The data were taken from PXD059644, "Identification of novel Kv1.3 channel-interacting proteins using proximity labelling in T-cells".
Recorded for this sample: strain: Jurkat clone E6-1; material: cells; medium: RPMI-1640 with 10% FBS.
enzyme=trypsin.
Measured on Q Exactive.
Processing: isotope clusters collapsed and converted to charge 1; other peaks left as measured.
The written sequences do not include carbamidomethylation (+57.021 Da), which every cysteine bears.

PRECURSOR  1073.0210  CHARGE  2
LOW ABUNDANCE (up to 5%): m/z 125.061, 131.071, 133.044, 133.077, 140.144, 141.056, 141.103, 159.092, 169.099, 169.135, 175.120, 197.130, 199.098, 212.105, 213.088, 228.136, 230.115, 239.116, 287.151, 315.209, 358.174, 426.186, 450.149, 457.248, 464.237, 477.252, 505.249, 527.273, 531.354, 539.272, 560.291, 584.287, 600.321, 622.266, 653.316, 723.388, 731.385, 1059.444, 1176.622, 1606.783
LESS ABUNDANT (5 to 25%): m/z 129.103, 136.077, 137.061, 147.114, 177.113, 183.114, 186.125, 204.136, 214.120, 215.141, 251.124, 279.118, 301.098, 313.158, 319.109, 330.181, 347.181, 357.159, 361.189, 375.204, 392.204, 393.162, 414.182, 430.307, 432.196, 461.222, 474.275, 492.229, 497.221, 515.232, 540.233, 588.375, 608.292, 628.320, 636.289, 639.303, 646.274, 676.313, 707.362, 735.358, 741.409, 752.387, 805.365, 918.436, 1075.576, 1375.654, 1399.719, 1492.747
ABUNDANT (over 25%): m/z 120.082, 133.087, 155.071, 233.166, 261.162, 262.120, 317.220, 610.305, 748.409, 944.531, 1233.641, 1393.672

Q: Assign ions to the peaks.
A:
147.114,y1 +K
204.136,y2 +G
317.220,y3 +L
430.307,y4 +I
531.354,y5 +T
588.375,y6 +G
748.409,y7 +C
944.531,y9 +PV
1075.576,y10 +M
1176.622,y11 +T
1233.641,y12 +G
1393.672,y13 +C
1492.747,y14 +V
1606.783,y15 +N
261.162,b2 +IF
392.204,b3 +M
539.272,b4 +F
653.316,b5 +N
752.387,b6 +V
129.103,y1-H2O
186.125,y2-H2O
731.385,y7-NH3
1375.654,y13-H2O
636.289,b5-NH3
735.358,b6-NH3
233.166,a2
169.135,internal-PV-CO
197.130,internal-PV
214.120,internal-NV
215.141,internal-TI
251.124,internal-FM-CO
262.120,internal-FN
279.118,internal-FM
301.098,internal-CGT-H2O
319.109,internal-CGT
357.159,internal-PVC
361.189,internal-FNV
393.162,internal-MFN
414.182,internal-PVCG
426.186,internal-FMF
432.196,internal-CGTI
450.149,internal-CGTM
492.229,internal-MFNV
515.232,internal-PVCGT
540.233,internal-FMFN
628.320,internal-PVCGTI
120.082,immonium F
133.044,immonium C(cam)

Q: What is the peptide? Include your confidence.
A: IFMFNVCGTMPVCGTILGK
ID confidence: secure
Other candidates: none